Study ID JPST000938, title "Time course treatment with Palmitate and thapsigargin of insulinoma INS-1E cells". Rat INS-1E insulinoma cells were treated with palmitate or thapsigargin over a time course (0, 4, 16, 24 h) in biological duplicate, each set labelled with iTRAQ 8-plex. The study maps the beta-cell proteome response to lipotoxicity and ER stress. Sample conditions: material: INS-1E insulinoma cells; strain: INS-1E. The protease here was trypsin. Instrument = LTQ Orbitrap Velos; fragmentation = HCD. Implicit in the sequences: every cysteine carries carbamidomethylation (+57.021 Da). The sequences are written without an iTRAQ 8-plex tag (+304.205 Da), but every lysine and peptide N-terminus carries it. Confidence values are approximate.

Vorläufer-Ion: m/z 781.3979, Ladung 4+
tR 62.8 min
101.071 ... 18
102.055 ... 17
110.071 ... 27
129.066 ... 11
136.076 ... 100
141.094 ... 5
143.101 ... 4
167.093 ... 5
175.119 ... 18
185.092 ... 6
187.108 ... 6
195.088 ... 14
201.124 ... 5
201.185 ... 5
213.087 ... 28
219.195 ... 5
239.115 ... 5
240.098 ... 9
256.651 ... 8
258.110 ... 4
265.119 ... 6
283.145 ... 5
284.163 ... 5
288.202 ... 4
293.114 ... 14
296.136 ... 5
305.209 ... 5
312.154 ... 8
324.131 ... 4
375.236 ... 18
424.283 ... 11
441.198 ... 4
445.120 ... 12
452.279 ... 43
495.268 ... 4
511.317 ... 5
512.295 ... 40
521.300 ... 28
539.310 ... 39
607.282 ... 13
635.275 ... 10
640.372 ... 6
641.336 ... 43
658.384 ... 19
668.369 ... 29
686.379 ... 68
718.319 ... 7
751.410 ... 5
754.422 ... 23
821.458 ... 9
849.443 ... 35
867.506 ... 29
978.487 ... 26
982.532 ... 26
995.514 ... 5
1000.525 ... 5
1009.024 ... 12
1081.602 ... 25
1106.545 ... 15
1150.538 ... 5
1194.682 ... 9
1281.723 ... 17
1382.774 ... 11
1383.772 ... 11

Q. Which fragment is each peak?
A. 175.119 [y1 +R]; 288.202 [y2 +I]; 375.236 [y3 +S]; 512.295 [y4 +H]; 256.651 [y4++]; 641.336 [y5 +E]; 754.422 [y6 +I]; 867.506 [y7 +L]; 982.532 [y8 +D]; 1081.602 [y9 +V]; 1194.682 [y10 +I]; 1281.723 [y11 +S]; 1382.774 [y12 +T]; 1009.024 [y18++]; 452.279 [b1 +F]; 539.310 [b2 +S]; 686.379 [b3 +F]; 849.443 [b4 +Y]; 978.487 [b5 +E]; 1106.545 [b6 +Q]; 495.268 [y4-NH3]; 751.410 [y13-H2O++]; 521.300 [b2-H2O]; 668.369 [b3-H2O]; 424.283 [a1]; 511.317 [a2]; 658.384 [a3]; 821.458 [a4]; 167.093 [GH-CO internal]; 185.092 [PD-CO internal]; 195.088 [GH internal]; 201.124 [SI internal]; 213.087 [PD internal]; 239.115 [HT internal]; 240.098 [EQ-H2O internal]; 258.110 [EQ internal]; 265.119 [YE-CO internal]; 293.114 [YE internal]; 296.136 [GHT internal]; 312.154 [PDV internal]; 324.131 [EGH internal]; 441.198 [PDVE internal]; 635.275 [PDVEGH internal]; 101.071 [imm. Q]; 102.055 [imm. E]; 110.071 [imm. H]; 136.076 [imm. Y]; 305.209 [cleaved tag]; 1383.772 [y12 iso1]

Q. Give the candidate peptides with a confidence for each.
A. FSFYEQPDVEGHTSIVDLIEHSIR (confident, 99%)